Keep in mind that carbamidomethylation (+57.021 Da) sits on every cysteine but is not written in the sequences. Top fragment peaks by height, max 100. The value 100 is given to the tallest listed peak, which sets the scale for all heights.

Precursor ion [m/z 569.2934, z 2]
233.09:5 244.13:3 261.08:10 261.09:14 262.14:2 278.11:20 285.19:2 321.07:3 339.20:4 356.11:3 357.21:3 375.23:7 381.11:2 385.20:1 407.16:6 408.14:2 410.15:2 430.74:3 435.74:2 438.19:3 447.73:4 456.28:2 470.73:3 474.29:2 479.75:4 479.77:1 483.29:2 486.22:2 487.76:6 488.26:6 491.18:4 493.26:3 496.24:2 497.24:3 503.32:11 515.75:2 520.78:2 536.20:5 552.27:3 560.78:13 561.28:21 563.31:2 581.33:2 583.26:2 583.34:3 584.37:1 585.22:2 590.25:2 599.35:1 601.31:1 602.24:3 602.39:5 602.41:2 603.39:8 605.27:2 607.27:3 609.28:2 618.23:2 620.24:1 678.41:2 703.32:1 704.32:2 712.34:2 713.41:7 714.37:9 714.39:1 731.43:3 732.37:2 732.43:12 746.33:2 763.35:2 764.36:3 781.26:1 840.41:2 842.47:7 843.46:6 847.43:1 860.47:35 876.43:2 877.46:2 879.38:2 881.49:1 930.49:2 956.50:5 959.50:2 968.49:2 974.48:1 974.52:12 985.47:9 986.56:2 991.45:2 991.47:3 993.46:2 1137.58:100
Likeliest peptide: YNEEVKIDK, probability 0.99
Molecular formula: C50H80N12O18 | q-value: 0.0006 | Measured neutral mass: 1136.572 Da | Specificity: one end was not made by the enzyme
Identified fragments: 244.13: y2-H2O; 261.09: b2-NH3; 262.14: y2; 278.11: b2; 357.21: y3-H2O; 375.23: y3; 407.16: b3; 430.74: y7++; 456.28: internal VKID; 487.76: y8++; 488.26: y8++ 13C; 496.24: b8++; 503.32: y4; 536.20: b4; 560.78: precursor-NH3++; 584.37: y5-H2O; 602.39: y5; 618.23: b5-NH3; 713.41: y6-H2O; 714.39: y6-NH3; 731.43: y6; 746.33: b6-NH3; 763.35: b6; 842.47: y7-H2O; 843.46: y7-NH3; 860.47: y7; 876.43: b7; 956.50: y8-H2O; 974.52: y8; 991.47: b8; 1137.58: precursor

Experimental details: The biological material was derived from Flavobacterium johnsoniae. Recorded for this sample: medium: CYE medium. Protease: trypsin. What were the spectra measured on? timsTOF Pro.